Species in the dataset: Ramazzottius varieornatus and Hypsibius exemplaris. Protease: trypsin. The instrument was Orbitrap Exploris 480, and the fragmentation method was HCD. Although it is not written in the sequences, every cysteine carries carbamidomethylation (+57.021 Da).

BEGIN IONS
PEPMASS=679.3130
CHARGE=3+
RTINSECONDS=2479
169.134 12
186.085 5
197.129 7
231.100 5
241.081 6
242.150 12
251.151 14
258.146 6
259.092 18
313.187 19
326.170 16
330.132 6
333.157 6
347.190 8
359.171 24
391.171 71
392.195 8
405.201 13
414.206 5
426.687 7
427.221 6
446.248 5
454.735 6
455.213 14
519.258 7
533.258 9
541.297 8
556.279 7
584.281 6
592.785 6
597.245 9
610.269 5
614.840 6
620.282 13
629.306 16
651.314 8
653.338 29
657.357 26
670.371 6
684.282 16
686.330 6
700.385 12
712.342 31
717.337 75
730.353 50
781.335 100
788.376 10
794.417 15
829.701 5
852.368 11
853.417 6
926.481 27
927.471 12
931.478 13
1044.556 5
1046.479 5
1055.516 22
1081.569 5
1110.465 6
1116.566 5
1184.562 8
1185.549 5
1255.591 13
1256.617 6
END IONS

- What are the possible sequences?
  1. IHSYQTPVEEAPSGM(ox)M(ox)AR: 99%

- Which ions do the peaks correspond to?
  781.335 y7, 717.337 y7-CH4SO, 391.171 y7²⁺, 730.353 b6, 712.342 b6-H2O, 926.481 b8, 359.171 y7-CH4SO²⁺, 1055.516 b9, 259.092 internal EE, 326.170 internal PVE, 629.306 b5, 684.282 y6, 251.151 b2, 455.213 internal PVEE, 405.201 b7-H2O²⁺, 1255.591 b11, 620.282 y6-CH4SO, 169.134 internal PV-CO, 852.368 y8, 788.376 y8-CH4SO, 597.245 y5, 1184.562 b10, 426.687 y8²⁺, 197.129 internal PV, 519.258 b9-H2O²⁺, 592.785 b10²⁺, 427.221 internal TPVE, 241.081 internal EE-H2O, 1110.465 y10, 454.735 b8-H2O²⁺, 330.132 internal EEA, 231.100 internal EE-CO, 414.206 b7²⁺

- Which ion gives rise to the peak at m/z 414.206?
  The peak at m/z 414.206 is b7²⁺: the first 7 residues (IHSYQTP), charge 2+.

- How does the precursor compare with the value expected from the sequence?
  The mass error is +1.6 ppm, as the calculated m/z is 679.3119.